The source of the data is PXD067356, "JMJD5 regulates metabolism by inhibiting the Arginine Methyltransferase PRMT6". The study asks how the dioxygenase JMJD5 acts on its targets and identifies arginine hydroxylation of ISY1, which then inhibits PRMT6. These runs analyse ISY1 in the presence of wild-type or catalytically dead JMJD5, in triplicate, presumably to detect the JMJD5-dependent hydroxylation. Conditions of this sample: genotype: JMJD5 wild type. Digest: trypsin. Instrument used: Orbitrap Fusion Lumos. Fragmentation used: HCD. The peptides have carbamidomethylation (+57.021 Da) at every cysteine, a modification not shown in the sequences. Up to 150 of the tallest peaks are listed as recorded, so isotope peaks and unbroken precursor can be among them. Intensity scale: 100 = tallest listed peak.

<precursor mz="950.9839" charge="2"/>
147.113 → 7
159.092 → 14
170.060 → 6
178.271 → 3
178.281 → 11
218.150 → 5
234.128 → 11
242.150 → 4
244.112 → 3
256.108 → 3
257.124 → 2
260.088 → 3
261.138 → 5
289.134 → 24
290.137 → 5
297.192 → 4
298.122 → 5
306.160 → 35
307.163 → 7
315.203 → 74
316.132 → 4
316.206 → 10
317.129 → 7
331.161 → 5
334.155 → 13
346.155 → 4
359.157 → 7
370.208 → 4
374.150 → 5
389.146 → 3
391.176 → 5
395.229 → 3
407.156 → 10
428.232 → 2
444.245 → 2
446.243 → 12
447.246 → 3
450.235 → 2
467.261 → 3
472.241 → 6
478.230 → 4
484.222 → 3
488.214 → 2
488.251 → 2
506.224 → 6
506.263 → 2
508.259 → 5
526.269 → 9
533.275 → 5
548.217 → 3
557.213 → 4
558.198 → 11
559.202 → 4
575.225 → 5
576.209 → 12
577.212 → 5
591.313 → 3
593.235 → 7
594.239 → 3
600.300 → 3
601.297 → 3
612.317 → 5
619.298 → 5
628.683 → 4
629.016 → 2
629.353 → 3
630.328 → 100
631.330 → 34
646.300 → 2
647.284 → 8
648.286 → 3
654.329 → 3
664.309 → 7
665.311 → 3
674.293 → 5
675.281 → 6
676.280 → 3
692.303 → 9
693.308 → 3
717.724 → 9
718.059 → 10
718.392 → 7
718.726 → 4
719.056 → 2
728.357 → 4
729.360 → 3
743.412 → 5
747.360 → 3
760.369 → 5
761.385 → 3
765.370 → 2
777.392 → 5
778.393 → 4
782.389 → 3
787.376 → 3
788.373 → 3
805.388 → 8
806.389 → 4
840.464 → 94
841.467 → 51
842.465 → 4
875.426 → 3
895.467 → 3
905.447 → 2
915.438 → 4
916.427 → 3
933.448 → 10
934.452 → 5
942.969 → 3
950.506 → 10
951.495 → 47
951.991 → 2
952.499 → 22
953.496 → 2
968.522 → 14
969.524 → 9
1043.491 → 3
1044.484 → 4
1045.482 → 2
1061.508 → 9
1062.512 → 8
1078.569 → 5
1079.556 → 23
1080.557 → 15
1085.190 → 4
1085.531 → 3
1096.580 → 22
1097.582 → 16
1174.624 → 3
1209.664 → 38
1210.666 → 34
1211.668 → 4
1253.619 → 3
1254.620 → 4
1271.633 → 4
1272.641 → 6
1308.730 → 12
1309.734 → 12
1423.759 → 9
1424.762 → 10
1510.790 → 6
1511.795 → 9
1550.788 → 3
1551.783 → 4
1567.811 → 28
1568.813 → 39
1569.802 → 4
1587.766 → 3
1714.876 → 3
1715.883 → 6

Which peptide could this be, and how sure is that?
WFGSDVLQQPLPSMPAK [99%]

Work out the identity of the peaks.
147.113 is y1, 159.092 is immonium W, 218.150 is y2, 242.150 is internal LQ, 257.124 is internal QQ, 260.088 is internal GSD, 297.192 is y3-H2O, 298.122 is internal PSM-H2O, 306.160 is a2, 307.163 is a2 iso1, 315.203 is y3, 316.132 is internal PSM, 316.206 is y3 iso1, 334.155 is b2, 359.157 is internal GSDV, 370.208 is internal LQQ, 391.176 is b3, 395.229 is internal PLPS, 407.156 is internal FGSD, 428.232 is y4-H2O, 446.243 is y4, 447.246 is y4 iso1, 467.261 is internal LQQP, 484.222 is internal PSMPA, 526.269 is internal PLPSM, 533.275 is y5, 575.225 is b5-H2O, 593.235 is b5, 594.239 is b5 iso1, 612.317 is y6-H2O, 630.328 is y6, 631.330 is y6 iso1, 664.309 is a6, 665.311 is a6 iso1, 674.293 is b6-H2O, 692.303 is b6, 693.308 is b6 iso1, 743.412 is y7, 777.392 is a7, 778.393 is a7 iso1, 787.376 is b7-H2O, 788.373 is b7-H2O iso1, 805.388 is b7, 806.389 is b7 iso1, 840.464 is y8, 841.467 is y8 iso1, 842.465 is y8 iso2, 905.447 is a8, 915.438 is b8-H2O, 916.427 is b8-NH3, 933.448 is b8, 934.452 is b8 iso1, 968.522 is y9, 969.524 is y9 iso1, 1043.491 is b9-H2O, 1044.484 is b9-NH3, 1045.482 is b9-NH3 iso1, 1061.508 is b9, 1062.512 is b9 iso1, 1078.569 is y10-H2O, 1079.556 is y10-NH3, 1080.557 is y10-NH3 iso1, 1096.580 is y10, 1097.582 is y10 iso1, 1209.664 is y11, 1210.666 is y11 iso1, 1211.668 is y11 iso2, 1253.619 is b11-H2O, 1254.620 is b11-NH3, 1271.633 is b11, 1308.730 is y12, 1309.734 is y12 iso1, 1423.759 is y13, 1424.762 is y13 iso1, 1510.790 is y14, 1511.795 is y14 iso1, 1550.788 is y15-NH3, 1551.783 is y15-NH3 iso1, 1567.811 is y15, 1568.813 is y15 iso1, 1714.876 is y16, 1715.883 is y16 iso1

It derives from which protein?
Eukaryotic translation initiation factor 4E transporter (EIF4ENIF1, Q9NRA8, Homo sapiens), residues 958 to 974.